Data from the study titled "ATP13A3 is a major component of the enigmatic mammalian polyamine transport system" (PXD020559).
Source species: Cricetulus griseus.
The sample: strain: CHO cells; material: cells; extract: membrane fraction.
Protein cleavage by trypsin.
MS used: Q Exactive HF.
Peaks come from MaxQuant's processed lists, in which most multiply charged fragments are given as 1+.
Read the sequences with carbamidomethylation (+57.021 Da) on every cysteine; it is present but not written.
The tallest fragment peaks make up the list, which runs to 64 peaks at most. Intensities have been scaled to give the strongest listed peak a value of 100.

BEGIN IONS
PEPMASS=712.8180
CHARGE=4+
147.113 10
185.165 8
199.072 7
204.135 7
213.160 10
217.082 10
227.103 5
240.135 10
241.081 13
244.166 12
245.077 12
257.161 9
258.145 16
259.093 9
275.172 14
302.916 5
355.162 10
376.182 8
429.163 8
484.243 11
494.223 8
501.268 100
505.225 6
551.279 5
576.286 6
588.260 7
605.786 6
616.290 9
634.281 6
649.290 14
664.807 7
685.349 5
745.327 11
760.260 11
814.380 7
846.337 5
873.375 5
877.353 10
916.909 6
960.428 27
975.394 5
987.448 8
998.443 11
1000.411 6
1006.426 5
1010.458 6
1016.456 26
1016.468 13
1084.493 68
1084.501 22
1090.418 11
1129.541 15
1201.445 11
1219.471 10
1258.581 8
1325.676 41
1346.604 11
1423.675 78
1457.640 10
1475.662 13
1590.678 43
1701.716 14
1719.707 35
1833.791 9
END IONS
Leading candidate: KKPSEDESDLEDEEEKSQEDPEQK
Reliability: 0.99
Alternatives: nothing close
Modified residues: none
Monoisotopic mass: 2847.2418 Da
Error: +0.4 ppm
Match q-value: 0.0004
Order taken from the database: K1-D6, S8-D9, E14-K16, S17-Q18, P21-E22
Marked peaks: y4 (501.268); y13 (1590.678); y14 (1719.707); y8 (960.428); b9 (1016.456); y2-NH3 (258.145); b10 (1129.541); y14-H2O (1701.716); y2 (275.172); internal EE-H2O (241.081); y12 (1475.662); internal ED (245.077); b9-H2O (998.443); y6 (745.327); y11 (1346.604); y4-NH3 (484.243); internal PEQ (355.162); y12-H2O (1457.640); internal SE (217.082); y1 (147.113); internal EE (259.093); y5 (616.290); y2-H2O (257.161); b11 (1258.581); internal PSED (429.163); y11-H2O(2+) (664.807); b7 (814.380); internal SE-H2O (199.072); y15(2+) (916.909); internal PE (227.103); b6 (685.349)